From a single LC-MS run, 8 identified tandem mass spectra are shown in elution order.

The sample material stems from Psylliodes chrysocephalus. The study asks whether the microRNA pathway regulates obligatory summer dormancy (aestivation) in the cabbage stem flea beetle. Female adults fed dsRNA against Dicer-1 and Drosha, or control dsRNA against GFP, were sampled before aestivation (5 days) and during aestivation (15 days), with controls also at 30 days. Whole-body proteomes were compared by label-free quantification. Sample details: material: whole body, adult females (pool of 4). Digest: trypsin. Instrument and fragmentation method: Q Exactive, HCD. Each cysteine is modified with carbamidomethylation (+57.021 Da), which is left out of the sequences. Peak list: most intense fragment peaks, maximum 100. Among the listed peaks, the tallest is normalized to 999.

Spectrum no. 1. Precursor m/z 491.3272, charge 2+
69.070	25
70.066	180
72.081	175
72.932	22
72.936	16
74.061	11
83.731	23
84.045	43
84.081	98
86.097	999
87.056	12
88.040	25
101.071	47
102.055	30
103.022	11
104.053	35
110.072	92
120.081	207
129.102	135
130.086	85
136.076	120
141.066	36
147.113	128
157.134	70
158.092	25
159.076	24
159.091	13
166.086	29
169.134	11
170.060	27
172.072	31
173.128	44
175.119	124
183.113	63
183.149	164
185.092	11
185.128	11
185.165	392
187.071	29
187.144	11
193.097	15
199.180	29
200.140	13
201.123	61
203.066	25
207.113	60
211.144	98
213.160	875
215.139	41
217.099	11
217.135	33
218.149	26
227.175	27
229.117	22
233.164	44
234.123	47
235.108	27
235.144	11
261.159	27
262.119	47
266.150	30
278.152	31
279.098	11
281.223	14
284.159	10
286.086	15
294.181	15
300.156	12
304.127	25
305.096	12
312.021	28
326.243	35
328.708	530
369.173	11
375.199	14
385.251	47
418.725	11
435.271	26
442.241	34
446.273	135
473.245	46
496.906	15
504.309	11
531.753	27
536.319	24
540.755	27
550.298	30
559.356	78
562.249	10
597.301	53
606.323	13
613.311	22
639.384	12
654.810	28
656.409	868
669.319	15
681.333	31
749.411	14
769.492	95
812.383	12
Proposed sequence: VLIPIASIR
Conf.: 0.98
Fragment matches: imm(L/I) (86.097), b2 (213.160), y6 (656.409), y6^2+ (328.708), a2 (185.165), imm(P) (70.066), imm(V) (72.081), IP-CO internal (183.149), y4 (446.273), y1 (175.119), IP internal (211.144), y7 (769.492), y5 (559.356), IA-CO internal (157.134), SI-H2O internal (183.113), SI internal (201.123), y7^2+ (385.251), SI-CO internal (173.128), AS-H2O internal (141.066), b3 (326.243), LI-CO internal (199.180), LI internal (227.175), y1-NH3 (158.092), AS internal (159.076), y6-NH3 (639.384), IA internal (185.128)

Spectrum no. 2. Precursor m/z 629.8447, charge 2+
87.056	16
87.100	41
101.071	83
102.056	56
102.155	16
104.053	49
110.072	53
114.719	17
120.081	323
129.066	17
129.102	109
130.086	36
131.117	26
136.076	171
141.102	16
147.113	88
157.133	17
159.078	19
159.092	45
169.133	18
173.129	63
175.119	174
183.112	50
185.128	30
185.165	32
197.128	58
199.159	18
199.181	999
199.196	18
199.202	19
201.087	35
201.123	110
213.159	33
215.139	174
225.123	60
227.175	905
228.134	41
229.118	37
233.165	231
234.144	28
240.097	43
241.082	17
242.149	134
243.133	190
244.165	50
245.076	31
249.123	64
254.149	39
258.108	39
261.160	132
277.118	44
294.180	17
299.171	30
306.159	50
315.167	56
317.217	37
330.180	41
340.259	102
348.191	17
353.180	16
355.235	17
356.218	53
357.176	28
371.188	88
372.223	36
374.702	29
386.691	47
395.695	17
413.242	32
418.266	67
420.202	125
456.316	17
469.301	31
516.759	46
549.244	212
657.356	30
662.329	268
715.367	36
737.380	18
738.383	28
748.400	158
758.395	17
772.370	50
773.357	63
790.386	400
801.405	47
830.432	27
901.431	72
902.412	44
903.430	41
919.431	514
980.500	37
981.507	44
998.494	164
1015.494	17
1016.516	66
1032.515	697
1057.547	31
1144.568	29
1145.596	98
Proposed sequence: ILLEQLENMR
Conf.: 0.99
Fragment matches: a2 (199.181), b2 (227.175), y8 (1032.515), y7 (919.431), y6 (790.386), y5 (662.329), y4 (549.244), LE internal (243.133), LE-CO internal (215.139), y1 (175.119), QL internal (242.149), y3 (420.202), b3 (340.259), y9 (1145.596), imm(Q) (101.071), y6-NH3 (773.357), LE-H2O internal (225.123), imm(E) (102.056), LLE internal (356.218), y2 (306.159), y6-H2O (772.370), imm(M) (104.053), y6-H2O^2+ (386.691), y8^2+ (516.759), EQ-H2O internal (240.097), EQ internal (258.108), b4 (469.301), LEN internal (357.176), y6^2+ (395.695), y8-NH3 (1015.494), imm(N) (87.056)

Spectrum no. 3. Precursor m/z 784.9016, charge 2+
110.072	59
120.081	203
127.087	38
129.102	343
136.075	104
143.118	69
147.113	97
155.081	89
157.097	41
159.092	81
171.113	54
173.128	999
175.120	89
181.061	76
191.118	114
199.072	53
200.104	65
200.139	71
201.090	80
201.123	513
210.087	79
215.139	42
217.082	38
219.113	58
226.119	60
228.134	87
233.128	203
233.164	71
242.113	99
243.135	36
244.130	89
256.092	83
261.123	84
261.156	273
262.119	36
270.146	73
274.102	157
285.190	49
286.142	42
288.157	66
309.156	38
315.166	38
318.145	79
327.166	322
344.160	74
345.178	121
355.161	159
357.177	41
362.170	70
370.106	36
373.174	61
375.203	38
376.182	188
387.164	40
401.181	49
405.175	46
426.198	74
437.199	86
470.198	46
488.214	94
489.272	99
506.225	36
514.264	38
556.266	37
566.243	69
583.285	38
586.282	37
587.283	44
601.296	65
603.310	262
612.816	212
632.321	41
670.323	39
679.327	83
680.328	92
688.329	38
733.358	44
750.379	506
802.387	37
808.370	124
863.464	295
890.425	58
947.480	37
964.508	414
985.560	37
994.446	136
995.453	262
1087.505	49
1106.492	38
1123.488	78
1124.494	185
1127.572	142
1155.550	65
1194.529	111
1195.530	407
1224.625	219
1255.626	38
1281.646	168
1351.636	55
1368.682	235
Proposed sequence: SLSGPYTIFNLDNK
Conf.: 0.99
Fragment matches: a2 (173.128), b2 (201.123), y6 (750.379), y8 (964.508), y1-H2O (129.102), b4-H2O (327.166), y7 (863.464), y2 (261.156), y5 (603.310), y12 (1368.682), y10 (1224.625), y10^2+ (612.816), PY-CO internal (233.128), imm(F) (120.081), y3 (376.182), y11 (1281.646), y9 (1127.572), b4 (345.178), imm(Y) (136.075), y4 (489.272), SGP internal (242.113), y1 (147.113), y2-NH3 (244.130), GP internal (155.081), NL internal (228.134), PY internal (261.123), GPY internal (318.145), PYT-H2O internal (344.160), b3-H2O (270.146), NL-CO internal (200.139), PYT internal (362.170), b3 (288.157), SGPY internal (405.175), y6-NH3 (733.358), b6-H2O (587.283), TI internal (215.139), y11-H2O^2+ (632.321), b7-H2O (688.329), GP-CO internal (127.087), IFN internal (375.203), y8-NH3 (947.480), y5-NH3 (586.282), FN internal (262.119)
Likely also present: ESGVAEWELEMMR [z=2] - y1 (175.120), b2 (217.082), b3 (274.102), b4 (373.174), y3 (437.199), y4 (566.243), y5 (679.327), y6 (808.370), y7 (994.446), y8 (1123.488), y9 (1194.529)

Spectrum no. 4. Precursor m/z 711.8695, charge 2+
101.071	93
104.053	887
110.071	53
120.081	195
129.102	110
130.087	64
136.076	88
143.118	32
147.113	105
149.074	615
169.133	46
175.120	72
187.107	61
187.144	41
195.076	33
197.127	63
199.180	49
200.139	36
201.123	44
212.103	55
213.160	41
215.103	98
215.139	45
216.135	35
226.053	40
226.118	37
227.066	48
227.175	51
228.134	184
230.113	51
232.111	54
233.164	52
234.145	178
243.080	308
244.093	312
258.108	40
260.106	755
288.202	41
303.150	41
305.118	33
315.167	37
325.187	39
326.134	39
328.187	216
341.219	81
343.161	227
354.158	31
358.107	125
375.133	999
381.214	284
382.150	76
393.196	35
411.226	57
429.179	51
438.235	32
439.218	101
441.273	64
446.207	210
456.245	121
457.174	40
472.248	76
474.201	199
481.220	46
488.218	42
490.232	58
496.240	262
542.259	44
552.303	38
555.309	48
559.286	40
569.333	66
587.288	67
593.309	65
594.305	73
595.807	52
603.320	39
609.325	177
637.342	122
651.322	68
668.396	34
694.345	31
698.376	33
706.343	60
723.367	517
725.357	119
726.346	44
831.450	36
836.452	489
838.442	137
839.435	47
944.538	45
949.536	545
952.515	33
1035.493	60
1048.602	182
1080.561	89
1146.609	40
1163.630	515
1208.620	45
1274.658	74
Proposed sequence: MQDVLINLDFSK
Conf.: 0.99
Fragment matches: b3 (375.133), imm(M) (104.053), b2 (260.106), y8 (949.536), y6 (723.367), y10 (1163.630), y7 (836.452), QD internal (244.093), b2-NH3 (243.080), y3 (381.214), y4 (496.240), QDV internal (343.161), DVL internal (328.187), a4 (446.207), b4 (474.201), imm(F) (120.081), IN internal (228.134), y9 (1048.602), y2 (234.145), y5 (609.325), b3-NH3 (358.107), y11-H2O^2+ (637.342), QDVL internal (456.245), y1-H2O (129.102), y1 (147.113), DV internal (215.103), imm(Q) (101.071), LIN internal (341.219), y11-NH3 (1274.658), b5 (587.288), DVLI internal (441.273), y1-NH3 (130.087), DV-CO internal (187.107), y6-NH3 (706.343), NLDF internal (490.232), a2 (232.111), LI internal (227.175), LI-CO internal (199.180), VL internal (213.160), y10-NH3 (1146.609), b4-NH3 (457.174), IN-CO internal (200.139), y2-H2O (216.135)

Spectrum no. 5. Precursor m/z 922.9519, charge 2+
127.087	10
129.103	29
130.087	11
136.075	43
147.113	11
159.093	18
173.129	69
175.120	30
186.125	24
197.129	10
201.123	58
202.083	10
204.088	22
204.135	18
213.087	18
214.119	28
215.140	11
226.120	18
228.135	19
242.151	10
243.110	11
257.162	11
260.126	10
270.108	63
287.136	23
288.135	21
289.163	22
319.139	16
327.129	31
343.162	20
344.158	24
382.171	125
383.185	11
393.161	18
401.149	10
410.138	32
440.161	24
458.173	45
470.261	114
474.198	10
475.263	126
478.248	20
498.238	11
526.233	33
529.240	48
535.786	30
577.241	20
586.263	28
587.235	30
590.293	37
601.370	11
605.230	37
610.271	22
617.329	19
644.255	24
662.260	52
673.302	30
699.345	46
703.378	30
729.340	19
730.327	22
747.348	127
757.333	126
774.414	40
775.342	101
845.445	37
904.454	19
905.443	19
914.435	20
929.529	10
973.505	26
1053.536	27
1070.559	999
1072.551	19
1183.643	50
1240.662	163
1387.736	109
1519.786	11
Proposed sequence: GPDGMFGIPQAAIDSVNR
Conf.: 0.99
Fragment matches: y10 (1070.559), y12 (1240.662), a8 (747.348), y4 (475.263), b8-H2O (757.333), y13 (1387.736), b8 (775.342), b3 (270.108), b7 (662.260), y11 (1183.643), b5 (458.173), y7 (774.414), b6 (605.230), y8 (845.445), y5 (590.293), b4 (327.129), y6 (703.378), y10^2+ (535.786), y1 (175.120), b6-H2O (587.235), VN internal (214.119), y10-NH3 (1053.536), y9 (973.505), b5-H2O (440.161), VN-CO internal (186.125), b7-H2O (644.255), y2 (289.163), a6 (577.241), y9-H2O^2+ (478.248), precursor-NH3^2+ (914.435), PD internal (213.087), PQ internal (226.120), GMFG internal (393.161), a2 (127.087), PDGM internal (401.149)

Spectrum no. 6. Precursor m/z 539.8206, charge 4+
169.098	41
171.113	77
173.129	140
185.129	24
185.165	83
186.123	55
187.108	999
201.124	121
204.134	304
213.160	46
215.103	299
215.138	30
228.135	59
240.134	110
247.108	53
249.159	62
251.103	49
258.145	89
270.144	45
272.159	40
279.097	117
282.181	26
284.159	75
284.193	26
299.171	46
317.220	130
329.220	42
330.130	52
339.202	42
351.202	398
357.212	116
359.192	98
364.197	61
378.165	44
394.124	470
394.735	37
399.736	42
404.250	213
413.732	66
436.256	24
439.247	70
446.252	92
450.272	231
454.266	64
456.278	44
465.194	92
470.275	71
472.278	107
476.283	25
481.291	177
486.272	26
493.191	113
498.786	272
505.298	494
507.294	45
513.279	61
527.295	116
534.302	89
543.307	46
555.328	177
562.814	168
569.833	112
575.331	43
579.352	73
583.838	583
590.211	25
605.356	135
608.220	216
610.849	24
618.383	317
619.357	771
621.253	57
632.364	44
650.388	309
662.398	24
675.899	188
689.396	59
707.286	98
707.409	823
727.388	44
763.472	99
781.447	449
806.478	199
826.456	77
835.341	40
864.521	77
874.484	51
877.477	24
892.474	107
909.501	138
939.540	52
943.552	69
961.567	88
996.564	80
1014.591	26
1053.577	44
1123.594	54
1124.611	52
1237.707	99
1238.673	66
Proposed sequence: KYNAHLVLGIGALVGSIVFGK
Conf.: 0.99
Fragment matches: y2-NH3 (187.108), y7 (707.409), b12^2+ (619.357), b11^2+ (583.838), y3 (351.202), y6 (650.388), y2 (204.134), b9^2+ (498.786), y4 (450.272), y8 (806.478), b13^2+ (675.899), b10^2+ (555.328), LVGS internal (357.212), GSI-H2O internal (240.134), y16-NH3^2+ (763.472), b12 (1237.707), GSI internal (258.145), LV-CO internal (185.165), b9 (996.564), LG internal (171.113), b7 (826.456), b8^2+ (470.275), b7^2+ (413.732), b6^2+ (364.197), GIG internal (228.135), y7-H2O (689.396), y2-H2O (186.123), b8 (939.540), GIGA internal (299.171), LV internal (213.160), b6 (727.388), b11-NH3^2+ (575.331), y8-H2O^2+ (394.735), y5^2+ (282.181), y20^2+ (1014.591), AL internal (185.129), b12-NH3^2+ (610.849)
Likely also present: ISTVAIAPTLATFLAK [z=3] - b2 (201.124), b5 (472.278), y5 (579.352), y8 (864.521), y9 (961.567)

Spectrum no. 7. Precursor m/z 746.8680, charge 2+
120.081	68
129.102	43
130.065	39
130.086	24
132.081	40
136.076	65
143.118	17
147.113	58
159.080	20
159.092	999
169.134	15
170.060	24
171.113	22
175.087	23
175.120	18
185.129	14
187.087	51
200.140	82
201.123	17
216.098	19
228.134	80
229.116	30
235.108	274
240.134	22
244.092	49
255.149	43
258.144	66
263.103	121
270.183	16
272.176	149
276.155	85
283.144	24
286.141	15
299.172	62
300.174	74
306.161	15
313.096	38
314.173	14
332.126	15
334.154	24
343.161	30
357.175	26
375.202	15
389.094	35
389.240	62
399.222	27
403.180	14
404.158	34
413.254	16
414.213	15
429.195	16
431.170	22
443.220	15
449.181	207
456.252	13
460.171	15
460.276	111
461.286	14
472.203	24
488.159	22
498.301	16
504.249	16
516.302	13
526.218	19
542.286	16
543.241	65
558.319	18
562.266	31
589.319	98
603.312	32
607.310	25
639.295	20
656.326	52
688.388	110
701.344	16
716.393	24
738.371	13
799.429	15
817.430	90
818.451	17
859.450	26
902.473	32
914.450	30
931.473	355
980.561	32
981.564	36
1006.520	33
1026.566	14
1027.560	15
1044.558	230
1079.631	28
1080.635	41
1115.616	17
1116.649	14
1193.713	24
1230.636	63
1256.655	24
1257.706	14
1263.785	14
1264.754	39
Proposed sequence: DFWLNEVEAIEK
Conf.: 0.99
Fragment matches: imm(W) (159.092), y8 (931.473), a2 (235.108), y9 (1044.558), b3 (449.181), b2 (263.103), y4 (460.276), y6 (688.388), y5 (589.319), y7 (817.430), y2 (276.155), LN-CO internal (200.140), LN internal (228.134), imm(F) (120.081), y2-H2O (258.144), y10 (1230.636), y3 (389.240), y1 (147.113), NE internal (244.092), y1-H2O (129.102), b4 (562.266), NEV internal (343.161), y8-NH3 (914.450), LNE internal (357.175), y10-NH3^2+ (607.310), FW internal (334.154), y1-NH3 (130.086), NEVE internal (472.203), b3-H2O (431.170), NE-CO internal (216.098), EVEA internal (429.195), FW-CO internal (306.161), WLN internal (414.213), AI internal (185.129), EAI internal (314.173)
Likely also present: GLVEVLGDAQPGSIWIVENNK [z=3] - b2 (171.113), b3 (270.183), b4 (399.222), y5 (603.312), y6 (716.393), y7 (902.473), y11 (1256.655)

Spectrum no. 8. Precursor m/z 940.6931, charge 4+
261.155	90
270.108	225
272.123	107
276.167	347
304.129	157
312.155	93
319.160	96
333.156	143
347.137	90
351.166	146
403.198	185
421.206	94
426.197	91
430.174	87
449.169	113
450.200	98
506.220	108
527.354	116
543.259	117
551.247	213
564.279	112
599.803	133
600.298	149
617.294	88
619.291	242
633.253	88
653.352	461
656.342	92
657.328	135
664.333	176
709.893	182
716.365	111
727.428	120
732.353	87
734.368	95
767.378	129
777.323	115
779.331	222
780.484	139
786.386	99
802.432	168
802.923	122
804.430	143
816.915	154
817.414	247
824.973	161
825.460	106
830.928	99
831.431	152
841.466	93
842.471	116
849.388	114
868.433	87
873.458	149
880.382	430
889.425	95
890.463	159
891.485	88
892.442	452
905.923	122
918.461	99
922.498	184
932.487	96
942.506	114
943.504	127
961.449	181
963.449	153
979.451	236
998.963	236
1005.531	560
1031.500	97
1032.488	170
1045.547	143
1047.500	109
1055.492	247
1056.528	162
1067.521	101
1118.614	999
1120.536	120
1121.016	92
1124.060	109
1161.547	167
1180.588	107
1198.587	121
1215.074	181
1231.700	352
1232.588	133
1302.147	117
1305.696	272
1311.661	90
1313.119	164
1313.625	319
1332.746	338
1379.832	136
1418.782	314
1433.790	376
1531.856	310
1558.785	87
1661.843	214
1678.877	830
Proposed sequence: SFSVVDVNGETPVSTMIADISSDKDSVVTCIDDTR
Conf.: 0.90
Fragment matches: y7 (880.382), y2 (276.167), b13-H2O (1313.625), y19^2+ (1055.492), y18^2+ (998.963), y8 (979.451), y6 (779.331), b4-H2O (403.198), y8-H2O (961.449), y22^2+ (1215.074), y24^2+ (1313.119), b3-H2O (304.129), y17^2+ (963.449), b12 (1232.588), y16^2+ (905.923), y15^2+ (849.388), b7-H2O (716.365), y4 (506.220), b7 (734.368), b4 (421.206), y20^2+ (1121.016), b6-H2O (617.294)